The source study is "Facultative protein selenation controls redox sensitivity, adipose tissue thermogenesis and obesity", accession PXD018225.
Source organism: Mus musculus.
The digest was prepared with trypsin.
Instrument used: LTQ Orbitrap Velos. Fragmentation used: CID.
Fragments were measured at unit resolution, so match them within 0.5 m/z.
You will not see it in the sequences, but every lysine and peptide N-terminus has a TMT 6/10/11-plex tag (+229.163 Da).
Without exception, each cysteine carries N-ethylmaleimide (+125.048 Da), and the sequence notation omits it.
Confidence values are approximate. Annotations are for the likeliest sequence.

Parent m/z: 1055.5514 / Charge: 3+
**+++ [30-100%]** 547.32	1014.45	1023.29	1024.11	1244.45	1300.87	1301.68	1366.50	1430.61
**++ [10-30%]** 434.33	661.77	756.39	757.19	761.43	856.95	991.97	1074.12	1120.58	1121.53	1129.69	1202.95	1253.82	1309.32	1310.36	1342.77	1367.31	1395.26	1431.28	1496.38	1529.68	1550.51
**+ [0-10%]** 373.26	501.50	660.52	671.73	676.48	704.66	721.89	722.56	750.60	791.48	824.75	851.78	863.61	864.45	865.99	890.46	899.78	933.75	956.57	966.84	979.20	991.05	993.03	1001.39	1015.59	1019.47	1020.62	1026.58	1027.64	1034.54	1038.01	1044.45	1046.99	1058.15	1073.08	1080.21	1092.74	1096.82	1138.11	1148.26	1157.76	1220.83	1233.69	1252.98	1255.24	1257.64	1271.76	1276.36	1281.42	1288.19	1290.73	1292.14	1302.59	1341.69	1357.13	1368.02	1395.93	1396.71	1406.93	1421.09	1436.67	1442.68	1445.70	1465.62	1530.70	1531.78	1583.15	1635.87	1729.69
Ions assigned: 1300.87 = b22-H2O++, 1366.50 = b23++, 1244.45 = b21-H2O++, 1430.61 = b25++, 547.32 = y5+, 1023.29 = b17++, 434.33 = y4+, 1120.58 = y10+, 1121.53 = y10+ isotope, 1529.68 = b12+, 761.43 = y7+, 1202.95 = b20++, 856.95 = b14-H2O++ or b14-NH3++, 966.84 = b16++, 1026.58 = b7+, 1252.98 = b21++, 721.89 = b11++, 750.60 = b5+, 890.46 = y8+, 660.52 = y6+, 1019.47 = y9+, 1341.69 = b10+, 1531.78 = y14-NH3+, 863.61 = b6+, 1027.64 = b7+ isotope, 1233.69 = y11+, 1635.87 = y15+, 1138.11 = b19++, 1530.70 = b12+ isotope
Interpretation: NPPVILYDEATSSLDSITEETILGAMR, good, 90%
Molecular formula: C135[13C]4H227N32[15N]O48S
Error: +5.1 ppm
Bonds covered: 15 of 26
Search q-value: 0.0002